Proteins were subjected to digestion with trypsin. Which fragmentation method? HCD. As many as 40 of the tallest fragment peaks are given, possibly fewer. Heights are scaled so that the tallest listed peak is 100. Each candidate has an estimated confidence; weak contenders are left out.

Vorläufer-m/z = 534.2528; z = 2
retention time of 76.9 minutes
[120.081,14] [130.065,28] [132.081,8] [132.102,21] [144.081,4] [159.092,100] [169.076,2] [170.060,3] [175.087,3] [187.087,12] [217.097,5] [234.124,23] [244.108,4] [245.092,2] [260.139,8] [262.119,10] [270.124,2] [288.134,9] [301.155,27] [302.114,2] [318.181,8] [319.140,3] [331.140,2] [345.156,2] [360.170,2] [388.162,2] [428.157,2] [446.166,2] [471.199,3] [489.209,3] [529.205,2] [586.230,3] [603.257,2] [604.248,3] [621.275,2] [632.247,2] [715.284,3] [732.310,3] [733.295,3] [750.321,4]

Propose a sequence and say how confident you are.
{"NFGSGWTWL": "99%"}

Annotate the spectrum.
[(132.102, "y1"), (318.181, "y2"), (262.119, "b2"), (319.140, "b3"), (750.321, "b7"), (244.108, "b2-H2O"), (245.092, "b2-NH3"), (302.114, "b3-NH3"), (388.162, "b4-H2O"), (446.166, "b5-NH3"), (632.247, "b6-NH3"), (732.310, "b7-H2O"), (733.295, "b7-NH3"), (234.124, "a2"), (260.139, "WT-CO internal"), (270.124, "WT-H2O internal"), (288.134, "WT internal"), (331.140, "SGW internal"), (345.156, "GWT internal"), (120.081, "imm(F)"), (159.092, "imm(W)")]

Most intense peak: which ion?
At m/z 159.092: imm(W), corresponding to the immonium ion of tryptophan.